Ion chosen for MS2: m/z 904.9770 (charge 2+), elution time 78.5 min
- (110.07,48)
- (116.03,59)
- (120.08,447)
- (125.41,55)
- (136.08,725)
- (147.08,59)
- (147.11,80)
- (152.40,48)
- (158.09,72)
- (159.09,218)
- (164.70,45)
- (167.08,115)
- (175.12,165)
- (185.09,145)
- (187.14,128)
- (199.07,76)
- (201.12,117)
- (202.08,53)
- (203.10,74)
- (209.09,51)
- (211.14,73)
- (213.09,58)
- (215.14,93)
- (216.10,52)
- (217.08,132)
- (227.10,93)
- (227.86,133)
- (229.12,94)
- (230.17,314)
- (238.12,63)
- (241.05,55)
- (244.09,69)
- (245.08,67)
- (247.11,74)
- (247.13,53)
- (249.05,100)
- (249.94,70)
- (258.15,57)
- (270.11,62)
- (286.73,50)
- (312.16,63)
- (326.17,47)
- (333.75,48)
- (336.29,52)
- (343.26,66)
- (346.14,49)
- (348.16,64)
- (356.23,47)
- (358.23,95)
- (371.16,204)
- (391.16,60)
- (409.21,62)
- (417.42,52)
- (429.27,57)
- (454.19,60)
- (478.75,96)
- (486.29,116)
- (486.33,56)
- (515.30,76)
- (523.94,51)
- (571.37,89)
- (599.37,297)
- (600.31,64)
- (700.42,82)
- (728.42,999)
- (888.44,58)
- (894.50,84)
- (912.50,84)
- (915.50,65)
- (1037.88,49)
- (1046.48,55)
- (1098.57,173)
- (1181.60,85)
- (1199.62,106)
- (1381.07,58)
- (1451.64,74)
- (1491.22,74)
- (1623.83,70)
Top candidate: (tmt)-QAGLEPSADTYTTLL (0.99)
Bond coverage: 8 of 14 | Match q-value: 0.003 | Taxon: Drosophila melanogaster | Precursor neutral mass: 1807.939 Da
Annotated peaks: {"b1": 358.23, "b2": 429.27, "b3": 486.29, "b4": 599.37, "b5": 728.42, "b7": 912.50, "b9": 1098.57, "b10": 1199.62, "b7-H2O": 894.50, "b10-H2O": 1181.60, "a4": 571.37, "a5": 700.42, "PSAD internal": 371.16, "immonium Y": 136.08, "tag ion": 230.17}

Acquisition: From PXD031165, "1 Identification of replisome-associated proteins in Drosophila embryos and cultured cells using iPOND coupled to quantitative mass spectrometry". Sample: Drosophila melanogaster. Experimental condition: extract: iPOND streptavidin pull-down of EdU-labelled nascent chromatin; multiplexed conditions: EdU pulse and thymidine chase replicates. Enzymatic digestion was performed using trypsin. Dissociation method: HCD.